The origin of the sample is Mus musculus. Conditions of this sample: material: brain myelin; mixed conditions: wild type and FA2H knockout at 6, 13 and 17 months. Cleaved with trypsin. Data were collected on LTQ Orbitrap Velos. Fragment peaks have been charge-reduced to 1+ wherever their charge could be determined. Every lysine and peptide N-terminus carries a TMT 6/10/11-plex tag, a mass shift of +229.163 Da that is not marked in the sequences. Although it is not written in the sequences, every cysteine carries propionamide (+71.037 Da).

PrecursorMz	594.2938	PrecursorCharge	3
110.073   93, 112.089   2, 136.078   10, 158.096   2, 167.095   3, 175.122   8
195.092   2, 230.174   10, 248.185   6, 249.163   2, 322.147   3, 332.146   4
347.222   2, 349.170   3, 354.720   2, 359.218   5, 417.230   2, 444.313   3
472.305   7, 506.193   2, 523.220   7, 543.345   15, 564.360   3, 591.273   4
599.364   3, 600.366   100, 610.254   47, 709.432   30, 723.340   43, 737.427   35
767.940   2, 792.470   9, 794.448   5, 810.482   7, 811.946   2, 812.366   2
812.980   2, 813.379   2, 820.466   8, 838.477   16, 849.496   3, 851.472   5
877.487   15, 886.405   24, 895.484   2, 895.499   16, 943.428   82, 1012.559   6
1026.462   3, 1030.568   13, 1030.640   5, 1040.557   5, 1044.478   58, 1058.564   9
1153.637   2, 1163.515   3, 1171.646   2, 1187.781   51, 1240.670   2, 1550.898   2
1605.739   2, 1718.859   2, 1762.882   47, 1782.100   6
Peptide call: ELAGHTGYLSCCR (prob. 99%)
Modifications: only the fixed ones | Chemical formula: C72[13C]4H122N21[15N]O23S2 | Theoretical neutral mass: 1779.8599 Da | Mass error: -0.2 ppm | Intensity explained: 80% | Taxon: Mus musculus | Precursor neutral mass: 1779.860 Da | Residues whose order the peaks leave open: none
Labelled peaks: 175.122 = y1; 349.170 = y2; 523.220 = y3; 610.254 = y4; 723.340 = y5; 886.405 = y6; 943.428 = y7; 1044.478 = y8; 591.273 = y9^2; 359.218 = b1; 472.305 = b2; 543.345 = b3; 600.366 = b4; 737.427 = b5; 838.477 = b6; 895.499 = b7; 1058.564 = b8; 1171.646 = b9; 158.096 = y1-NH3; 332.146 = y2-NH3; 506.193 = y3-NH3; 1026.462 = y8-H2O; 820.466 = b6-H2O; 877.487 = b7-H2O; 1040.557 = b8-H2O; 1153.637 = b9-H2O; 1240.670 = b10-H2O; 444.313 = a2; 709.432 = a5; 810.482 = a6; 1030.568 = a8; 167.095 = int(GH-CO); 195.092 = int(GH); 322.147 = int(TGY); 110.073 = Imm-H; 112.089 = Imm-R-NH3; 136.078 = Imm-Y; 230.174 = tag ion